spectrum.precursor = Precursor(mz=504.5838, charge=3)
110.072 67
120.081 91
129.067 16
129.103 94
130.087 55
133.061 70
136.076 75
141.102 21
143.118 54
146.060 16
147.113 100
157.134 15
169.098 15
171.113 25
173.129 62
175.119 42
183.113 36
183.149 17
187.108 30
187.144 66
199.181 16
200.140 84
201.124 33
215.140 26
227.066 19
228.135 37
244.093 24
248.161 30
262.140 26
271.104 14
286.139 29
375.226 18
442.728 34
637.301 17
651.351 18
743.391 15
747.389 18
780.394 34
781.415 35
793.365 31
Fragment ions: y1 (147.113), y2 (248.161), y7 (747.389), y8^2+ (442.728), b2 (244.093), y1-18 (129.103), y1-17 (130.087), b2-17 (227.066), GID internal (286.139), H immonium (110.072)
Possible peptides:
- DQGIDVHDVADVTK [0.90]
Mods: none
Calculated mass: 1510.7264 Da
Precursor error: +2.1 ppm
Protein match: Bifunctional purine biosynthesis protein ATIC (atic-1, Q95QQ4)
Residues: 44-57
Precursor neutral mass: 1510.730 Da

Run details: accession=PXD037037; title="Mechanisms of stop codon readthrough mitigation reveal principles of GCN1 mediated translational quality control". The study's record names Caenorhabditis elegans and Homo sapiens. Proteins were cut into peptides with trypsin. Instrument used: Q Exactive HF. Fragmentation used: HCD.